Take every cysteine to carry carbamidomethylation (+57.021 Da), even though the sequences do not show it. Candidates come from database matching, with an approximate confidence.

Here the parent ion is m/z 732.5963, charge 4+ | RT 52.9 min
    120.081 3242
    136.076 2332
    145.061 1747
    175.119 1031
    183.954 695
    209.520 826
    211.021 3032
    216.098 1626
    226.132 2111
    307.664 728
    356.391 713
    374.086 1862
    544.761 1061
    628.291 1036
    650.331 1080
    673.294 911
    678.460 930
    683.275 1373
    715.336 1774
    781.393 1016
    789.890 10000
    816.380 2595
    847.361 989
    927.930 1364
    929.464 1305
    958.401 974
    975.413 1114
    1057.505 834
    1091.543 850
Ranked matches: {"SGASGPENFQVGSMPPAQQQITSGQMHR": 0.90}
Mods: none
Mass error: +3.8 ppm
Bond coverage: 11 of 27
Taxon: Homo sapiens
Precursor neutral mass: 2926.356 Da
Order taken from the database: S1-G2, S4-F9, V11-M14, P15-Q19, G24-H27
Fragment ions:
- y1, 175.119
- y5, 628.291
- y6, 715.336
- y7, 816.380
- y8, 929.464
- y9, 1057.505
- y14++, 789.890
- b2, 145.061
- b3, 216.098
- b9, 847.361
- b10, 975.413
- y14-NH3++, 781.393
- b8-NH3, 683.275
- b10-NH3, 958.401
- Imm-F, 120.081

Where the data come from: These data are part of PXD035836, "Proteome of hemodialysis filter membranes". Species of origin: Homo sapiens. Dialyzers rinsed with saline, adsorbed proteins eluted with chaotropic buffer; SP3 digestion with trypsin/LysC, peptide desalting; nanoLC C18 reversed phase, label-free DDA on Orbitrap Fusion Lumos or Orbitrap Exploris 480 with FAIMS (-40/-60 V), technical duplicates. Experimental condition: material: hemodialysis membrane eluate; clinical group: end stage renal disease; treatment: hemodialysis; extract: chaotropic buffer elution; time: day 5; method: Orbitrap Exploris 480 with FAIMS. For digestion, trypsin was used. Fragmentation: HCD.